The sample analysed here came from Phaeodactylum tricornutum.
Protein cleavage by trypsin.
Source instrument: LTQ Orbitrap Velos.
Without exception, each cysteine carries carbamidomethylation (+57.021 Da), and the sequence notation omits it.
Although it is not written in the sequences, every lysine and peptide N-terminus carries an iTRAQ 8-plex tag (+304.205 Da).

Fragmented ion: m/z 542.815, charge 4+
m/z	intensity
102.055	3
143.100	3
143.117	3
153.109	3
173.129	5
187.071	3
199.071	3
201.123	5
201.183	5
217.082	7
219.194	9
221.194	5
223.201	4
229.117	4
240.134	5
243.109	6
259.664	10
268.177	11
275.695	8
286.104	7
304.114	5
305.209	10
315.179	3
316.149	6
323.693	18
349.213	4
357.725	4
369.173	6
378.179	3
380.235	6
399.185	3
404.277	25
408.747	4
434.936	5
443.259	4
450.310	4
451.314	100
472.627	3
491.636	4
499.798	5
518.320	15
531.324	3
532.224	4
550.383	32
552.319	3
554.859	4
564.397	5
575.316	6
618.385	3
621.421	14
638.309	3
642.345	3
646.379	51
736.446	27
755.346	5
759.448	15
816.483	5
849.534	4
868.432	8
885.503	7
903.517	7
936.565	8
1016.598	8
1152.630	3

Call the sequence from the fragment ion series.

At charge 4+, a precursor m/z of 542.815 gives a neutral mass of 2167.231 Da.

y-ion ladder, read starting at the C-terminus, from H2O plus a proton (19.018):
y1 451.314: +432.296 = K(+304.21)
y2 550.383: +99.069 = V
y3 621.421: +71.038 = A
y4 736.446: +115.025 = D
y5 849.534: +113.088 = L/I
y6 936.565: +87.031 = S
y8 1152.630: +216.065 = tentatively D + T, or E + S, order unknown
Remainder from the last y ion to MH+: 1015.61 = unidentified residues

b series, N-terminal residue first, counted from a proton (1.007):
b1 404.277: +403.270 = V with the terminal +304.21
b2 518.320: +114.043 = N
b3 646.379: +128.059 = Q
b5 816.483: +170.104 = tentatively A + V, or G + L/I, order unknown
b6 903.517: +87.034 = S
b7 1016.598: +113.081 = L/I

So far the sequence reads VNQ(170.104 Da)SL(216.065 Da)SLDAVK, with masses in place of the unread parts. L stands for leucine or isoleucine, which have the same mass.

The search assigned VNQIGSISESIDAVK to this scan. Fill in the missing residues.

170.104: IG, 170.106 by calculation
216.065: SE, 216.075 by calculation
The peptide's calculated mass is 2167.231 Da.

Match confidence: almost certain
Interpreted peaks: 451.31 is y1 | 550.38 is y2 | 275.70 is y2²⁺ | 621.42 is y3 | 736.45 is y4 | 849.53 is y5 | 936.57 is y6 | 1152.63 is y8 | 404.28 is b1 | 518.32 is b2 | 646.38 is b3 | 816.48 is b5 | 903.52 is b6 | 1016.60 is b7 | 885.50 is b6-H2O | 618.39 is a3 | 173.13 is int. SI-CO | 187.07 is int. DA | 199.07 is int. SE-H2O | 201.12 is int. SI | 217.08 is int. SE | 229.12 is int. ID | 243.11 is int. NQ | 286.10 is int. SES-H2O | 304.11 is int. SES | 316.15 is int. SID | 102.06 is immonium E | 305.21 is whole tag